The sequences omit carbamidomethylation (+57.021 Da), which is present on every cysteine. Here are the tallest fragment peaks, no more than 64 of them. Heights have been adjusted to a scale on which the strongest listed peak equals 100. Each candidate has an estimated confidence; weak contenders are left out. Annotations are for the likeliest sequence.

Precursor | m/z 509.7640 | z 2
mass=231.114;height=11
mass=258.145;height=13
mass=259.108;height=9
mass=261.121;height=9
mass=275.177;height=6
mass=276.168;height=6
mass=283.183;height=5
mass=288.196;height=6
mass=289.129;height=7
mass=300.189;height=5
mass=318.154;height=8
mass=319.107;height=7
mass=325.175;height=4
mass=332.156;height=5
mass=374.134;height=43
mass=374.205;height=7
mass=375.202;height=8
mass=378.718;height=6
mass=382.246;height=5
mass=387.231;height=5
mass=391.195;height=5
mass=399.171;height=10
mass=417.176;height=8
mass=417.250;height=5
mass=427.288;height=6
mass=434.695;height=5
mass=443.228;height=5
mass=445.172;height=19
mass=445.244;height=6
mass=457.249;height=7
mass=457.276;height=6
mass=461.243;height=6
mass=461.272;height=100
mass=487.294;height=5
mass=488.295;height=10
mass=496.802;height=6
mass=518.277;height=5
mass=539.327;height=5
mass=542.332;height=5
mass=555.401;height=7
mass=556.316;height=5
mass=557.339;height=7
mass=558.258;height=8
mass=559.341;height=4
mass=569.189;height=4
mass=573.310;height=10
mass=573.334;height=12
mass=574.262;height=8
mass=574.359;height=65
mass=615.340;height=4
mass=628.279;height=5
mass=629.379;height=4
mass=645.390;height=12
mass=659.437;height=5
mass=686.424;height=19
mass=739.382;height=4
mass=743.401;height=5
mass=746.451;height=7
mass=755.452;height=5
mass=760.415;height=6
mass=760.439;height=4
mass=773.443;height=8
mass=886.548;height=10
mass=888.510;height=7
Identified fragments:
- 275.177: y2
- 461.272: y4
- 574.359: y5
- 645.390: y6
- 760.415: y7
- 259.108: b2
- 374.134: b3
- 445.172: b4
- 558.258: b5
- 258.145: y2-NH3
- 557.339: y5-NH3
- 743.401: y7-NH3
- 445.244: y8-H2O(2+)
- 231.114: a2
- 417.176: a4
Proposed sequence: [-17.0265]-QFDALSVQK, probability 99%
Mods: cyclisation to pyroglutamate on the N-terminus; Formula: C46H71N11O15; Monoisotopic mass: 1017.5131 Da; Share of listed intensity explained: 50%; Backbone bonds with an ion: 5 of 8; Precursor neutral mass: 1017.513 Da; Residues whose order the peaks leave open: Q1-F2, S6-V7, Q8-K9

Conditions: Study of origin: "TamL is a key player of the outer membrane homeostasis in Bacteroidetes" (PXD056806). This one is from Flavobacterium johnsoniae. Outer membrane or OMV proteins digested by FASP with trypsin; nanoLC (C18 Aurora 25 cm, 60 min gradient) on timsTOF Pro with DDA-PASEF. Recorded for this sample: medium: CYE medium. Proteolysis: trypsin. MS used: timsTOF Pro.